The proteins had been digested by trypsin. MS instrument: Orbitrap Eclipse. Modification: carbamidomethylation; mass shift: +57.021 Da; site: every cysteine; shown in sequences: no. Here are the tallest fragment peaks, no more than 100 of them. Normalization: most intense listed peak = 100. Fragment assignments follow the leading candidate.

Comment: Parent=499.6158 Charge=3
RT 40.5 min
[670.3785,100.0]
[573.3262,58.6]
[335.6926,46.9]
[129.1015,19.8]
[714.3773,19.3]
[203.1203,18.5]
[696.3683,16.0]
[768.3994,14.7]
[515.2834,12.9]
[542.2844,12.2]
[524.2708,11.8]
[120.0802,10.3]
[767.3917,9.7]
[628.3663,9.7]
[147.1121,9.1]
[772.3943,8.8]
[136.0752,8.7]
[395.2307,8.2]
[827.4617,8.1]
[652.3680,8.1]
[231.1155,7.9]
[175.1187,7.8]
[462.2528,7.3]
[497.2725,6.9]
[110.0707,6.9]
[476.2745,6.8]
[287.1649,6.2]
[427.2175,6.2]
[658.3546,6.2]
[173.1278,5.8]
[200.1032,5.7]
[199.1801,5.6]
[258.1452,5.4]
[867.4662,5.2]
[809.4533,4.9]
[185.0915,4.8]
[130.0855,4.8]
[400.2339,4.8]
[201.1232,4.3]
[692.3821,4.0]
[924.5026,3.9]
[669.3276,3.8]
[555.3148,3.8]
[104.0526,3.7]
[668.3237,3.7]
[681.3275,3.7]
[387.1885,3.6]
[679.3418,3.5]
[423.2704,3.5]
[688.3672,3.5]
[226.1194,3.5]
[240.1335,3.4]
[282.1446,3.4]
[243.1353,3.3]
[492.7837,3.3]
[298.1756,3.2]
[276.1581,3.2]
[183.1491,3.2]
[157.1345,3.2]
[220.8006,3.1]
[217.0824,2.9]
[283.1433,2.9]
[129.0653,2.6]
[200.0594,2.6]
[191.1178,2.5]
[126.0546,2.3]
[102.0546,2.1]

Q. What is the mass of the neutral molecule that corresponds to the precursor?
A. That works out to 1495.826 Da: (m/z − 1.00728) × 3.

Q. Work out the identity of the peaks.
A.
147.1121 y(1)
276.1581 y(2)
476.2745 y(4)
573.3262 y(5)
287.1649 y(5)^2+
670.3785 y(6)
335.6926 y(6)^2+
200.1032 b(2)
714.3773 b(7)
827.4617 b(8)
924.5026 b(9)
129.1015 y(1)-H2O
130.0855 y(1)-NH3
258.1452 y(2)-H2O
555.3148 y(5)-H2O
652.3680 y(6)-H2O
423.2704 b(4)-H2O
696.3683 b(7)-H2O
809.4533 b(8)-H2O
173.1278 int. SL-CO
185.0915 int. PS
201.1232 int. SL
243.1353 int. LE
282.1446 int. PPS
298.1756 int. SLP
387.1885 int. LEGS
395.2307 int. SLPP
427.2175 int. PSLE
524.2708 int. PPSLE
102.0546 imm. E

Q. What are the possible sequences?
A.
- AQKLEGSLPPSLEK: firm

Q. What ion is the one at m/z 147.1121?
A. Assignment for m/z 147.1121: y(1), i.e. the last residue (K), charge 1+.

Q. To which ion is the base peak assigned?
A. m/z 670.3785: y(6), the last 6 residues (PPSLEK), charge 1+.

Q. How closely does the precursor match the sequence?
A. Error in ppm: +0.6 (calculated m/z 499.6155).